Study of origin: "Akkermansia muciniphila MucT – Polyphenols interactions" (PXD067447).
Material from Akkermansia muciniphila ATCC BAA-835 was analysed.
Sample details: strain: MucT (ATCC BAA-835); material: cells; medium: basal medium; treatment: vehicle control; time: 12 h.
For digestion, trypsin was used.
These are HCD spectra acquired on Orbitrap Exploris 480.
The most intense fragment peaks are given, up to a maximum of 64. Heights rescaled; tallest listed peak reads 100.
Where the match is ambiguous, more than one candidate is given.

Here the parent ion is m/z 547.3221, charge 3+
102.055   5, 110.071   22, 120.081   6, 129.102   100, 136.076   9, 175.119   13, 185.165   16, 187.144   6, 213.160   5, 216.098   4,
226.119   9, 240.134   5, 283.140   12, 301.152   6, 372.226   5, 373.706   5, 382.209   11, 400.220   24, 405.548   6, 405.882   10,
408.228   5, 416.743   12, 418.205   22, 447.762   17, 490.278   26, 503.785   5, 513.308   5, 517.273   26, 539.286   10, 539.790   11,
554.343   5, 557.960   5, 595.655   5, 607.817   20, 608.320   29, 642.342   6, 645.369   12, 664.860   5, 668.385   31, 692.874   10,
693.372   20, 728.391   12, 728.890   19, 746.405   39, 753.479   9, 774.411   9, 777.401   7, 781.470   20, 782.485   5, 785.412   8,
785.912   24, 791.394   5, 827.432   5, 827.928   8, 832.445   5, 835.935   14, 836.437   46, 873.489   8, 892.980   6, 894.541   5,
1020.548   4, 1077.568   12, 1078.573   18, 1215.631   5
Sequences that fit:
1. ARAAAINIIPTTTGAAK (90%)
Precursor error: +1.7 ppm
Backbone bonds with an ion: 4 of 16
From protein: Glyceraldehyde-3-phosphate dehydrogenase (Amuc_1417, B2UKW7)
Order not shown by the fragments: A1-I6, P10-K17
Assignments:
102.055   5 = unknown, 110.071   22 = unknown, 120.081   6 = unknown, 129.102   100 = y1-H2O+, 136.076   9 = unknown, 175.119   13 = unknown, 185.165   16 = unknown, 187.144   6 = unknown, 213.160   5 = unknown, 216.098   4 = unknown,
226.119   9 = unknown, 240.134   5 = unknown, 283.140   12 = unknown, 301.152   6 = unknown, 372.226   5 = unknown, 373.706   5 = y8++, 382.209   11 = unknown, 400.220   24 = unknown, 405.548   6 = unknown, 405.882   10 = unknown,
408.228   5 = unknown, 416.743   12 = unknown, 418.205   22 = unknown, 447.762   17 = unknown, 490.278   26 = unknown, 503.785   5 = unknown, 513.308   5 = unknown, 517.273   26 = unknown, 539.286   10 = unknown, 539.790   11 = unknown,
554.343   5 = b6+, 557.960   5 = unknown, 595.655   5 = unknown, 607.817   20 = unknown, 608.320   29 = unknown, 642.342   6 = unknown, 645.369   12 = unknown, 664.860   5 = unknown, 668.385   31 = b7+, 692.874   10 = unknown,
693.372   20 = unknown, 728.391   12 = y8-H2O+, 728.890   19 = unknown, 746.405   39 = y8+, 753.479   9 = a8+, 774.411   9 = unknown, 777.401   7 = unknown, 781.470   20 = b8+, 782.485   5 = unknown, 785.412   8 = unknown,
785.912   24 = unknown, 791.394   5 = unknown, 827.432   5 = unknown, 827.928   8 = unknown, 832.445   5 = unknown, 835.935   14 = unknown, 836.437   46 = unknown, 873.489   8 = unknown, 892.980   6 = unknown, 894.541   5 = unknown,
1020.548   4 = unknown, 1077.568   12 = unknown, 1078.573   18 = unknown, 1215.631   5 = unknown
Apparently also in the isolation window: GDKVITNAGLHGFVEKVNER/4 at m/z 546.55, with y1+ 175.12, b3+ 301.15, b4+ 400.22, y3+ 418.21, y4+ 517.27, y5+ 645.37, y6+ 774.41, y8+ 1020.55, y9+ 1077.57